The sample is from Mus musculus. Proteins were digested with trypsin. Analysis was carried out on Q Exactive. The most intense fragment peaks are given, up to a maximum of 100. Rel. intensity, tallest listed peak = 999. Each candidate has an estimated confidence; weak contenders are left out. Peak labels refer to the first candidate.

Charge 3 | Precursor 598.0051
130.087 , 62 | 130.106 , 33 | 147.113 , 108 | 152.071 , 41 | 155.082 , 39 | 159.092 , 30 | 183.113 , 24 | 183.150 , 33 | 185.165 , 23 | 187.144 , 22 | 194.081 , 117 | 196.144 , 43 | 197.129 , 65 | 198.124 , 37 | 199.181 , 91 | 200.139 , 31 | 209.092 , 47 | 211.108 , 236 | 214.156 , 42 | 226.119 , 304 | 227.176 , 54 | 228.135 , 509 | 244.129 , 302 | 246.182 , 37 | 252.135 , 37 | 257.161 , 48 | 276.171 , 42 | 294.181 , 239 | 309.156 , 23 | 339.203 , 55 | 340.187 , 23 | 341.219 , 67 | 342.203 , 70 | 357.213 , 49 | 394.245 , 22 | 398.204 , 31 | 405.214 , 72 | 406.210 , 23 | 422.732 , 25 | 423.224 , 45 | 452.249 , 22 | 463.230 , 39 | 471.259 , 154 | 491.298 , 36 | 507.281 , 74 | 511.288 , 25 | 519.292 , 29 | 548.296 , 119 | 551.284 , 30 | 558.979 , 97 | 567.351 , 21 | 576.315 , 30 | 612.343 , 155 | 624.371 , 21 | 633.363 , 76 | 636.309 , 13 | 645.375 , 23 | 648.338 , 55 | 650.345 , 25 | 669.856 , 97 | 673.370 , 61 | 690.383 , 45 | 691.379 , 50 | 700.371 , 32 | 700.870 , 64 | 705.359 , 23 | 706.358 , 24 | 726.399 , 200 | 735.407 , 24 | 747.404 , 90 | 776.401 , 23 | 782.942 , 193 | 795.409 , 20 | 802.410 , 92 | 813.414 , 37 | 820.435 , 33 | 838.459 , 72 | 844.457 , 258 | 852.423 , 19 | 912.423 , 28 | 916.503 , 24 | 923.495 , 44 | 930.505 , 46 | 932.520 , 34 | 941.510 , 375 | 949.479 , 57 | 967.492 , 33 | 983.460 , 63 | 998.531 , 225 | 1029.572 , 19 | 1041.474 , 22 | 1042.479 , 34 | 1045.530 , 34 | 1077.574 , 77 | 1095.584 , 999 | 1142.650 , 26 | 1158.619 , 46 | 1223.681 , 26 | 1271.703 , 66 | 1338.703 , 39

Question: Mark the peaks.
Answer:
147.113 → y1 +K
294.181 → y2 +F
423.224 → y3 +E
633.363 → y5 +PI
690.383 → y6 +G
747.404 → y7 +G
844.457 → y8 +P
422.732 → y8++
941.510 → y9 +P
471.259 → y9++
998.531 → y10 +G
1095.584 → y11 +P
548.296 → y11++
1223.681 → y12 +K
612.343 → y12++
1338.703 → y13 +D
669.856 → y13++
726.399 → y14++ +L
782.942 → y15++ +I
228.135 → b2 +VQ
341.219 → b3 +I
130.087 → y1-NH3
276.171 → y2-H2O
405.214 → y3-H2O
923.495 → y9-H2O
1077.574 → y11-H2O
838.459 → y16-NH3++
211.108 → b2-NH3
200.139 → a2
155.082 → int PG
199.181 → int IL-CO
227.176 → int IL
244.129 → int DK
252.135 → int PGP
309.156 → int GPPG
340.187 → int PIE
342.203 → int ILD
357.213 → int LDK
398.204 → int DKPG
406.210 → int PGPPG
463.230 → int PGPPGG
519.292 → int PPGGPI
551.284 → int PGGPIE

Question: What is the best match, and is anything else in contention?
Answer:
1) VQILDKPGPPGGPIEFK, probability 0.99

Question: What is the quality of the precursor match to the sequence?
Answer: The calculated m/z is 598.0050, so the error is +0.2 ppm.

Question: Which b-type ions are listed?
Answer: b2 and b3.